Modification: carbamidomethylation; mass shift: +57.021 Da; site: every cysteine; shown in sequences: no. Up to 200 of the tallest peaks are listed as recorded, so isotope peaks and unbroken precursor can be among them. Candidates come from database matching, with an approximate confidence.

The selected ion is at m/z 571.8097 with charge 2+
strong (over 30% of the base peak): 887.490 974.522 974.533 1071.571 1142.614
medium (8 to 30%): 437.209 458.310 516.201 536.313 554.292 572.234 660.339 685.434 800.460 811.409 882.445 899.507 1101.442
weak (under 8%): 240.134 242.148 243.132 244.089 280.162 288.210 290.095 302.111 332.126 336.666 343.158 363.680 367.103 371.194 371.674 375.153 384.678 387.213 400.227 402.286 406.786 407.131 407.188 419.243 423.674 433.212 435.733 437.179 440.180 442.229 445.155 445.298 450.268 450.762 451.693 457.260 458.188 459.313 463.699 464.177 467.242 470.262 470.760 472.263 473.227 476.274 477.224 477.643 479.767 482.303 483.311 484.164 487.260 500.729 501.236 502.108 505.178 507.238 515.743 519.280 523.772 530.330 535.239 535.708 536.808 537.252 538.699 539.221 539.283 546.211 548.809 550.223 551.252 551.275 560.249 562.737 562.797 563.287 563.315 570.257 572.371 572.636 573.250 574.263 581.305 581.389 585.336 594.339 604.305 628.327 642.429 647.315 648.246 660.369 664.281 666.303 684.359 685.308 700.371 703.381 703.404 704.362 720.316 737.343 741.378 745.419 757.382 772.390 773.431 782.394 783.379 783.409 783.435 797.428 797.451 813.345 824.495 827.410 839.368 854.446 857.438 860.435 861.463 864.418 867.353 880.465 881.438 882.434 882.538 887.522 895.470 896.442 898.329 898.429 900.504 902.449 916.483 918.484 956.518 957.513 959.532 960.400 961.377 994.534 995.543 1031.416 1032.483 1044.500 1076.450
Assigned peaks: 458.310: y4+, 685.434: y6+, 800.460: y7+, 887.490: y8+, 974.522: y9+, 1071.571: y10+, 343.158: b4+, 458.188: b5+, 685.308: b7+, 783.435: y7-NH3+, 435.733: y8-NH3++, 956.518: y9-H2O+, 957.513: y9-NH3+, 440.180: b5-H2O+, 562.797: parent-H2O++, 563.287: parent-NH3++, 1142.614: parent+, 290.095: int SSD
Interpretation: APSSDLNGLLR (confidence 0.99)
Mods: none
Calculated mass: 1141.6091 Da
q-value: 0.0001
Species: Caulobacter vibrioides
Measured neutral mass: 1141.605 Da
Residues the ladder does not order: L6-N7, G8-R11

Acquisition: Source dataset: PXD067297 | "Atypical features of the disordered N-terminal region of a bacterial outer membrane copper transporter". Species of origin: Caulobacter vibrioides NA1000. Caulobacter vibrioides strains with mutated or truncated PcoB (outer membrane copper transporter) and PcoA were compared by proteomics of periplasmic/outer membrane fractions. The study asks how the PcoB N-terminal domain affects PcoA and PcoB abundance and stability. Experimental condition: strain: NA1000; medium: PYE. Protein digestion was performed with trypsin. The mass spectrometer was timsTOF Pro.